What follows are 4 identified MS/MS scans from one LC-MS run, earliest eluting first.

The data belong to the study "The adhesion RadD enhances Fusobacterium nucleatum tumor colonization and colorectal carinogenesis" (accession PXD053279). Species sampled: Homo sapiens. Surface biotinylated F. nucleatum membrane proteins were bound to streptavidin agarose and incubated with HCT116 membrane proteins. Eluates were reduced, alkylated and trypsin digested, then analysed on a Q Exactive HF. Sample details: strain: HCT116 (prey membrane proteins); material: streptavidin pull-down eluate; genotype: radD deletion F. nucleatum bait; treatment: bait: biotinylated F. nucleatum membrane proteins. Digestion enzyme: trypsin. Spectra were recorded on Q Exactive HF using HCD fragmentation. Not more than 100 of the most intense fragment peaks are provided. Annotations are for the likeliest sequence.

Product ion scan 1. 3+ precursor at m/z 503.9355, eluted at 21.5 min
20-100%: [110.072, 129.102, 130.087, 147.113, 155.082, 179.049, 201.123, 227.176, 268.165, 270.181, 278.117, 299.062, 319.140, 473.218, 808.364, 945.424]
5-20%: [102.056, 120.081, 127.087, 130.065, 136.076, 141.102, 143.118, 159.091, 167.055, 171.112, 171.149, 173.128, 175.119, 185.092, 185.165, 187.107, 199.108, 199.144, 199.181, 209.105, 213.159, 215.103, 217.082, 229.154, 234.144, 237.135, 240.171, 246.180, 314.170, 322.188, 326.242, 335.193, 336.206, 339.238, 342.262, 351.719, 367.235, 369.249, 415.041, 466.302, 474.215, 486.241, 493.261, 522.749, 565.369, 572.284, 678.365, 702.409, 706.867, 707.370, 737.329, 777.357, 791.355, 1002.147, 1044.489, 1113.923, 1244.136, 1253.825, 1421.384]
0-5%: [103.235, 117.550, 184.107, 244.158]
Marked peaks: 147.113 y1 +K, 234.144 y2 +S, 335.193 y3 +T, 493.261 y5 +GT, 737.329 y7 +ED, 808.364 y8 +A, 945.424 y9 +H, 473.218 y9²⁺, 1044.489 y10 +V, 522.749 y10²⁺, 572.284 y11²⁺ +V, 678.365 y13²⁺ +LV, 706.867 y14²⁺ +G, 155.082 b2 +PG, 268.165 b3 +L, 367.235 b4 +V, 466.302 b5 +V, 565.369 b6 +V, 351.719 b7²⁺ +H, 129.102 y1-H2O, 130.087 y1-NH3, 159.091 y3-H2O²⁺, 127.087 a2, 240.171 a3, 339.238 a4, 143.118 int GL-CO, 171.112 int GL, 171.149 int VV-CO, 185.165 int LV-CO, 199.144 int VV, 209.105 int HA, 213.159 int LV, 237.135 int VH, 270.181 int GLV, 369.249 int GLVV, 102.056 imm. E, 110.072 imm. H, 707.370 y14²⁺ 13C
Possible peptides:
- PGLVVVHAEDGTTSK, 0.99

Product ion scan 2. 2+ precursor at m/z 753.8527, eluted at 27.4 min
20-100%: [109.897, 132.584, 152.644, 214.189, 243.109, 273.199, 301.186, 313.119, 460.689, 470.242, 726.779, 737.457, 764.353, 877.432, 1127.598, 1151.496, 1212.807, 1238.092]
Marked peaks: 301.186 y3 +GPK, 764.353 y7, 877.432 y8 +L, 1151.496 y10 +C(+57.02)N, 243.109 b3 +AGN
Possible peptides:
- AGNLC(+57.02)NLNYGEGPK, 0.90

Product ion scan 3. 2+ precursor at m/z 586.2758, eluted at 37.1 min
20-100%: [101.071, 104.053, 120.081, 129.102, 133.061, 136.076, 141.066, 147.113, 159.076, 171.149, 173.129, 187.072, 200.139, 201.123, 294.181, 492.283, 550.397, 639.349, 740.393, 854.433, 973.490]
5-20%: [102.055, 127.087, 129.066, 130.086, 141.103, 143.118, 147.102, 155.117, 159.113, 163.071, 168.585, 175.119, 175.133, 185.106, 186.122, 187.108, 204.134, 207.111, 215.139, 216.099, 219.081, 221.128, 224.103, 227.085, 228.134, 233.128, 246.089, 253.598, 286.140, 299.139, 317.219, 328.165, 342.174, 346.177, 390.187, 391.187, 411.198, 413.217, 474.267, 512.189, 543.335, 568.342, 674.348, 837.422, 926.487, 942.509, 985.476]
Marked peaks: 147.113 y1 +K, 294.181 y2 +F, 492.283 y4 +PT, 639.349 y5 +F, 740.393 y6 +T, 854.433 y7 +N, 985.476 y8 +M, 187.072 b2 +AD, 129.102 y1-H2O, 130.086 y1-NH3, 474.267 y4-H2O, 837.422 y7-NH3, 159.076 a2, 328.165 int TFP-H2O, 346.177 int TFP, 104.053 imm. M, 120.081 imm. F
Possible peptides:
- ADMNTFPTFK, 0.99

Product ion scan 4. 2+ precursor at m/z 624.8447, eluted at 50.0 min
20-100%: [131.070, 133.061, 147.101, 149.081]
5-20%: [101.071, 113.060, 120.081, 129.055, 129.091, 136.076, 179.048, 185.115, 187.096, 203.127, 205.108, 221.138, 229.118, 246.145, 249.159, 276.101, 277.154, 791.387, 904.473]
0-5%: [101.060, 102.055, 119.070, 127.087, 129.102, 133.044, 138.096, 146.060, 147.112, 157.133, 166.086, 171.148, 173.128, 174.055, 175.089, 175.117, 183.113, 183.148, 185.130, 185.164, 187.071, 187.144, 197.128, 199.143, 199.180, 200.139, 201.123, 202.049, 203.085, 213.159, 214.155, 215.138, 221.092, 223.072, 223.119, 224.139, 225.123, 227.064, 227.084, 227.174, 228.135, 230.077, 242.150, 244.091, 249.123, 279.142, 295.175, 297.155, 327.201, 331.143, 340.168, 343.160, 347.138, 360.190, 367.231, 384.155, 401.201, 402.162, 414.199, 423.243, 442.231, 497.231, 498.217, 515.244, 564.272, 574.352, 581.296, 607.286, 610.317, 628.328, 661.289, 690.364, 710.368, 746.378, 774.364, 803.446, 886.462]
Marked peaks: 133.061 y1 +N, 246.145 y2 +L, 277.154 b2 +IY, 791.387 b7, 904.473 b8 +L, 228.135 y2-H2O, 229.118 y2-NH3, 327.201 y3-H2O, 774.364 b7-NH3, 886.462 b8-H2O, 249.159 a2, 343.160 int DNL, 401.201 int LTAD, 402.162 int TADN, 414.199 int ADNL, 442.231 int DNLV, 136.076 imm. Y
Possible peptides:
- IYLTADNLVLN, 0.99